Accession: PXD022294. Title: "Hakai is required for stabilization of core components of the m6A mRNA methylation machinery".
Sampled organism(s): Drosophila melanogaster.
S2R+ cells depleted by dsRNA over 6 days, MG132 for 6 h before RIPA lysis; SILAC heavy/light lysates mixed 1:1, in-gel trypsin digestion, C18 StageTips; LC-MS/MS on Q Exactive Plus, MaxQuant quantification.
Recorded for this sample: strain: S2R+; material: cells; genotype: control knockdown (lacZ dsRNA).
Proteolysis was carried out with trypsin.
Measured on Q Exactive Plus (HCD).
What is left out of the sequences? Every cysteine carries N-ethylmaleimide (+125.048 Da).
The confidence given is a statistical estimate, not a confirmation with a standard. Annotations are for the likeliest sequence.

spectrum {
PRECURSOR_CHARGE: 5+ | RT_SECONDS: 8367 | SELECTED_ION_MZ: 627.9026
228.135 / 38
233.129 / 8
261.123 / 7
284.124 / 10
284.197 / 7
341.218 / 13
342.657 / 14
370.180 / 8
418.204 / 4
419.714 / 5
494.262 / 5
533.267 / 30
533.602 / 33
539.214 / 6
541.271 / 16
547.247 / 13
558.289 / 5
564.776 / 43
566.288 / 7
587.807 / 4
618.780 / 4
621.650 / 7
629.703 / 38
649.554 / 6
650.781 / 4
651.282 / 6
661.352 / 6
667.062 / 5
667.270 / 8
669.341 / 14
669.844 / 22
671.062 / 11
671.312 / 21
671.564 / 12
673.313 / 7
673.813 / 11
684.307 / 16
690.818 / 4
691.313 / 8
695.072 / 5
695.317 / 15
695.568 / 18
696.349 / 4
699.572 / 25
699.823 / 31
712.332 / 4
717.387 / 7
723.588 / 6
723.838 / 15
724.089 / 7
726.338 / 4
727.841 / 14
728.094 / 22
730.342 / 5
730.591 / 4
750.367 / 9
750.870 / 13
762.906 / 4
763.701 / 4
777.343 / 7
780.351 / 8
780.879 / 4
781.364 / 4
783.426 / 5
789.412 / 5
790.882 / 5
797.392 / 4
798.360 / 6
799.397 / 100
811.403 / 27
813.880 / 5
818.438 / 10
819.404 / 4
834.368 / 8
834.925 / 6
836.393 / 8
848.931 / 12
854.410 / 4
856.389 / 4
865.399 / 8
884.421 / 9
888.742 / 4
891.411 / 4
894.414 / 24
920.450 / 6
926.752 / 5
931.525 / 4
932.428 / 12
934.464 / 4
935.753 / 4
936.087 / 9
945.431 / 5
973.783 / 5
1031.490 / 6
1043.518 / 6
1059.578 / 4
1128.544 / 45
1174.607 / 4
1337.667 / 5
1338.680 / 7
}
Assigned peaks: 418.204 is y3 +QDR | 547.247 is y4 +E | 684.307 is y5 +H | 342.657 is y5 2+ | 797.392 is y6 +I | 884.421 is y7 +S | 1031.490 is y8 +F | 1128.544 is y9 +P | 564.776 is y9 2+ | 1338.680 is y11 +PI | 669.844 is y11 2+ | 811.403 is y14 2+ +PGE | 541.271 is y14 3+ | 696.349 is y18 3+ | 763.701 is y20 3+ +SD | 836.393 is y21 3+ +W(diox) | 865.399 is y22 3+ +S | 894.414 is y23 3+ +S | 932.428 is y24 3+ +N | 228.135 is b2 +NL | 341.218 is b3 +I | 284.124 is internal PGE | 494.262 is internal PGEPI
Peptide candidates:
- NLINSSW(diox)SDHEAKPGEPIPFSIHEQDR - 75%
Measured neutral mass: 3134.477 Da